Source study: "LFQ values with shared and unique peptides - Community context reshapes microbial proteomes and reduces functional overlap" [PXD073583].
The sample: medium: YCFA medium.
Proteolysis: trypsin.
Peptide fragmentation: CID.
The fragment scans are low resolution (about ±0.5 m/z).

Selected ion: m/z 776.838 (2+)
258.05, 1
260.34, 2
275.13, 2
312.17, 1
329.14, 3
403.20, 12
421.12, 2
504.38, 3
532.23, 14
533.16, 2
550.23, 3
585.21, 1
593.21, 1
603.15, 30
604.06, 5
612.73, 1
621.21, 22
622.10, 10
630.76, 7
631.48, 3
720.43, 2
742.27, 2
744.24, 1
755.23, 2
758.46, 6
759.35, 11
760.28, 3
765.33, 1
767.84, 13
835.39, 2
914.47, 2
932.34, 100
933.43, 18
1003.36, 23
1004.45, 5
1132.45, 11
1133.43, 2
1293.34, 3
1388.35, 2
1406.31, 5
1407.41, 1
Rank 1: EYQEAPDSEEDLK
Probability correct: 0.99
Modified residues: none
Elemental formula: C65H97N15O29
Theoretical neutral mass: 1551.6577 Da
Share of listed intensity explained: 83%
Species: Butyrivibrio fibrisolvens
Neutral mass: 1551.661 Da
Peak identities: 504.38 [y4+]; 720.43 [y6+]; 932.34 [y8+]; 1003.36 [y9+]; 1132.45 [y10+]; 630.76 [y11++]; 550.23 [b4+]; 621.21 [b5+]; 1293.34 [b11+]; 403.20 [b3-H2O+]; 532.23 [b4-H2O+]; 603.15 [b5-H2O+]; 1388.35 [b12-H2O+]; 767.84 [parent-H2O++]; 622.10 [b5+ isotope]; 933.43 [y8+ isotope]; 1004.45 [y9+ isotope]; 1133.43 [y10+ isotope]